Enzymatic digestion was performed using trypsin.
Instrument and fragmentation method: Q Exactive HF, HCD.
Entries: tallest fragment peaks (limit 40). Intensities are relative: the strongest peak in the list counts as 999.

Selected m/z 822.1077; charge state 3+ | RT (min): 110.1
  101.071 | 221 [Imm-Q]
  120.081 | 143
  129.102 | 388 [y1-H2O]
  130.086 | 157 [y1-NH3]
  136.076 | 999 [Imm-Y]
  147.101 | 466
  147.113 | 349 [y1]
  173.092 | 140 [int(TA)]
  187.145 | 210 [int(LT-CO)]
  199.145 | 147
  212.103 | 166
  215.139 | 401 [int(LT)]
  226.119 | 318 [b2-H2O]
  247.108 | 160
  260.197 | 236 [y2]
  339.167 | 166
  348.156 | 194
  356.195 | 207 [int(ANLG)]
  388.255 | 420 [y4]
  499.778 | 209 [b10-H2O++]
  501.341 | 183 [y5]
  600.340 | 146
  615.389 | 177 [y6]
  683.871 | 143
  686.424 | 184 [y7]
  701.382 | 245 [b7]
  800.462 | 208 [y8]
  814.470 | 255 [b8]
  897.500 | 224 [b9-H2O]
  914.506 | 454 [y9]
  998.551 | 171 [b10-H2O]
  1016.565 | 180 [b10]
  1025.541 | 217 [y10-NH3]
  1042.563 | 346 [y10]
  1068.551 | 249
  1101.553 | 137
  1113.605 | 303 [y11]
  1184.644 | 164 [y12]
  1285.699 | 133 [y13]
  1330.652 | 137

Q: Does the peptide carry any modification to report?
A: None to report.

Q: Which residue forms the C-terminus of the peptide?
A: Lysine, written K.

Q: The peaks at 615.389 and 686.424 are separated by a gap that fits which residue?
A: They sit 71.035 apart, and that matches alanine (A) (residue mass 71.037).

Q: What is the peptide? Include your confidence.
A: KDLTATALTTYTAAQNNANLGALK (confidence 99%)

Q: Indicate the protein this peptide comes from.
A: Uncharacterized protein (CHLRE_06g298500v5, A0A2K3DQR9), residues 481 to 504.

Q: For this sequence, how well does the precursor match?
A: The calculated m/z is 822.1062, so the error is +1.8 ppm.

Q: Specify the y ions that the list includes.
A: y1, y2, y4, y5, y6, y7, y8, y9, y10, y11, y12 and y13.